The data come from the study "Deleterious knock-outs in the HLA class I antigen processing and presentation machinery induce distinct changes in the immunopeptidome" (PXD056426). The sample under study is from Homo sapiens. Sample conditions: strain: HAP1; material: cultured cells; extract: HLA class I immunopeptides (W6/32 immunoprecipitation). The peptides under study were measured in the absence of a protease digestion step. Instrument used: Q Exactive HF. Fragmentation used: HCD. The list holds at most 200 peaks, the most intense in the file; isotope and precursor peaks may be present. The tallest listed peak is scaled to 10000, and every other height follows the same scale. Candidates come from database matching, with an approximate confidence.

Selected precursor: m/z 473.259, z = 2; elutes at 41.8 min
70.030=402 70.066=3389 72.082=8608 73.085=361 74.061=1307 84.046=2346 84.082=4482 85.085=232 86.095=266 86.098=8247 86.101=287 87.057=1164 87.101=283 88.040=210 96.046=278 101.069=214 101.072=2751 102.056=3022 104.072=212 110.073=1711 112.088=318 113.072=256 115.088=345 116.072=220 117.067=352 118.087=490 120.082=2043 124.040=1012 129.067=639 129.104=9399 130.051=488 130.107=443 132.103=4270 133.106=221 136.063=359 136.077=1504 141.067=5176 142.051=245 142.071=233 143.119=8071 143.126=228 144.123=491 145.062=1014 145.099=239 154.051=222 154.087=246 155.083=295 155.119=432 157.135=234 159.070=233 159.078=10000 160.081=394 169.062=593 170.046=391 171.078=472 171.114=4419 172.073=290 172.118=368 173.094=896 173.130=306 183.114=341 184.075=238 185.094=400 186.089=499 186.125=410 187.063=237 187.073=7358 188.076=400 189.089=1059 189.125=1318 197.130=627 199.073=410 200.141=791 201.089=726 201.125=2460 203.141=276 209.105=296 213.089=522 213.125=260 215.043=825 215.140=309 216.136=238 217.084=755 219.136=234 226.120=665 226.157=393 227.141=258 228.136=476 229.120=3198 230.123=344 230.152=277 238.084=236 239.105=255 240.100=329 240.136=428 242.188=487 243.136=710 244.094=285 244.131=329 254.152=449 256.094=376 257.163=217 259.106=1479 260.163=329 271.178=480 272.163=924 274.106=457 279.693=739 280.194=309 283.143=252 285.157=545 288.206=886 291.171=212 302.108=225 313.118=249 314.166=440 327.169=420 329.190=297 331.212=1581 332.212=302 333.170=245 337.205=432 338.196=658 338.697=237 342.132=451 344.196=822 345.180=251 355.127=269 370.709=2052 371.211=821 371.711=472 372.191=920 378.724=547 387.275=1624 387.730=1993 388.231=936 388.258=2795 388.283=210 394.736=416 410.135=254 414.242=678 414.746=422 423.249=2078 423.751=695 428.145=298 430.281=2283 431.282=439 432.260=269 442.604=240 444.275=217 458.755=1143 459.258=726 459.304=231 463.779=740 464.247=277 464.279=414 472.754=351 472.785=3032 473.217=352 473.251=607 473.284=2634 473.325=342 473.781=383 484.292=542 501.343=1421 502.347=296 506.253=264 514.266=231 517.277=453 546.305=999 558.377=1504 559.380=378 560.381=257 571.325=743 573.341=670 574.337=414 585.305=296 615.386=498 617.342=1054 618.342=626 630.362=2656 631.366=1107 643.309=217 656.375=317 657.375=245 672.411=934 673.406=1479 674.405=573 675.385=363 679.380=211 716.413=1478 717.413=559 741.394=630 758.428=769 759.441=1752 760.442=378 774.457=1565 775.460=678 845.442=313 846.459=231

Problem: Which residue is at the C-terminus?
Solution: Leucine or isoleucine [L/I].

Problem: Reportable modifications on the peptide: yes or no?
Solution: None.

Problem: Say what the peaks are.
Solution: 84.046 immonium E-H2O | 84.082 immonium K-NH3 | 85.085 immonium K-NH3 iso1 | 86.098 immonium L/I | 87.057 immonium N | 87.101 immonium L/I iso1 | 102.056 immonium E | 132.103 y1 | 133.106 y1 iso1 | 159.078 a2 | 160.081 a2 iso1 | 169.062 b2-H2O | 171.114 y2-H2O | 172.118 y2-H2O iso1 | 187.073 b2 | 188.076 b2 iso1 | 189.125 y2 | 256.094 b3-H2O | 257.163 internal KAG | 259.106 internal SGN | 260.163 y3 | 274.106 b3 | 285.157 internal GNI | 313.118 b4-H2O | 372.191 internal SGNI | 388.258 y4 | 428.145 b5-NH3 | 464.247 p-H2O++ | 473.251 p++ | 501.343 y5 | 502.347 y5 iso1 | 615.386 y6 | 672.411 y7 | 759.441 y8 | 760.442 y8 iso1

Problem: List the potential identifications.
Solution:
1) GESGNIKAGL (confidence 0.99)

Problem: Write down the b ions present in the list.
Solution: b2 and b3.

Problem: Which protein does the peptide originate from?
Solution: Serine/Arginine-related protein 53 (RSRC1, Q96IZ7), residues 165 to 174.

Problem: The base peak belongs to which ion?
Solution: m/z 159.078 corresponds to a2, i.e. the first 2 residues (GE), charge 1+, minus CO.